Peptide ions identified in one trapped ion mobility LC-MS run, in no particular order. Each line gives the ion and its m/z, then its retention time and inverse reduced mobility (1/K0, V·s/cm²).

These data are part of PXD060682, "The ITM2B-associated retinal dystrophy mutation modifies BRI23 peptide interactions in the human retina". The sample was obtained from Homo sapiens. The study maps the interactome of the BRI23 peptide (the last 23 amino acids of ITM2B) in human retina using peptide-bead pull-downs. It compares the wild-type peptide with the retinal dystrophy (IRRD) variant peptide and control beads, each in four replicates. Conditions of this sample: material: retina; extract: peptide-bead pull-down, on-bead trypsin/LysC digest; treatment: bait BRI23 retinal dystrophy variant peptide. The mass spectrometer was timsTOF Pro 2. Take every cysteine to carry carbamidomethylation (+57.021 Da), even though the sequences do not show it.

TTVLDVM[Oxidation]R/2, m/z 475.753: 25.4 min, 1/K0 0.811
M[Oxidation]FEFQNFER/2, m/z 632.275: 30.3 min, 1/K0 0.916
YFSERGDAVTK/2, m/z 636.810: 9.6 min, 1/K0 0.935
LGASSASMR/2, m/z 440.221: 8.1 min, 1/K0 0.770
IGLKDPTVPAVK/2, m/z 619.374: 19.4 min, 1/K0 0.959
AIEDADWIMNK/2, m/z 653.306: 29.9 min, 1/K0 0.942
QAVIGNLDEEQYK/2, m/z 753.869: 21.3 min, 1/K0 1.020
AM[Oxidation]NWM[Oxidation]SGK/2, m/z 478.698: 19.2 min, 1/K0 0.796
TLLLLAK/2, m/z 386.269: 29.7 min, 1/K0 0.752
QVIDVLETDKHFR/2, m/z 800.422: 24.5 min, 1/K0 1.098
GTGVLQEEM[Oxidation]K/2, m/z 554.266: 15.7 min, 1/K0 0.882
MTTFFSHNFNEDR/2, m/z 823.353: 26.3 min, 1/K0 1.078
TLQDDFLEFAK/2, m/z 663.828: 37.8 min, 1/K0 0.971
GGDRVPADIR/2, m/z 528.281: 10.4 min, 1/K0 0.877
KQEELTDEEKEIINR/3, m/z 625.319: 18.8 min, 1/K0 0.878
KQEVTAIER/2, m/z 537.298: 7.9 min, 1/K0 0.847
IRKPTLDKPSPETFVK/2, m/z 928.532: 16.2 min, 1/K0 1.149
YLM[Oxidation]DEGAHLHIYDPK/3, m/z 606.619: 25.7 min, 1/K0 0.901
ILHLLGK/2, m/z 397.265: 20.2 min, 1/K0 0.778
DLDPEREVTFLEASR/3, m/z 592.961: 34.5 min, 1/K0 0.859
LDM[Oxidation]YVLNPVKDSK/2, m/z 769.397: 29.2 min, 1/K0 1.099
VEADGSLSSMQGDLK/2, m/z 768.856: 21.6 min, 1/K0 1.021
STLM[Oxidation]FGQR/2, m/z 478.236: 20.0 min, 1/K0 0.814
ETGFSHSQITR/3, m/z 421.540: 9.7 min, 1/K0 0.756
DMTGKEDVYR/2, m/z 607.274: 9.8 min, 1/K0 0.914
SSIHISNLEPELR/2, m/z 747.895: 26.2 min, 1/K0 1.019
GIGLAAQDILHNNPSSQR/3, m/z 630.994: 27.9 min, 1/K0 0.894
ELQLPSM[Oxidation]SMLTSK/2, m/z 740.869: 37.5 min, 1/K0 1.016
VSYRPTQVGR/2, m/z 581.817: 9.3 min, 1/K0 0.898
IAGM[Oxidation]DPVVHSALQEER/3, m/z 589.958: 24.4 min, 1/K0 0.848
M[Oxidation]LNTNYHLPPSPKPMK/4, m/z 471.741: 18.6 min, 1/K0 0.812
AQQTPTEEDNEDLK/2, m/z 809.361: 9.5 min, 1/K0 1.046
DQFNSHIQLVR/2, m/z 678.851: 22.3 min, 1/K0 0.982
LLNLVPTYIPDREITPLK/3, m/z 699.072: 38.2 min, 1/K0 0.939
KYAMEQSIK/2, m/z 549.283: 10.1 min, 1/K0 0.876
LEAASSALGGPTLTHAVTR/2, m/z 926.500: 22.8 min, 1/K0 1.184
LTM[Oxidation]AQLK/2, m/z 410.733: 17.8 min, 1/K0 0.753
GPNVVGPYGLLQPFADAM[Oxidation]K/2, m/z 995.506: 41.3 min, 1/K0 1.208
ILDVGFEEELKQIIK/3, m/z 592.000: 42.0 min, 1/K0 0.894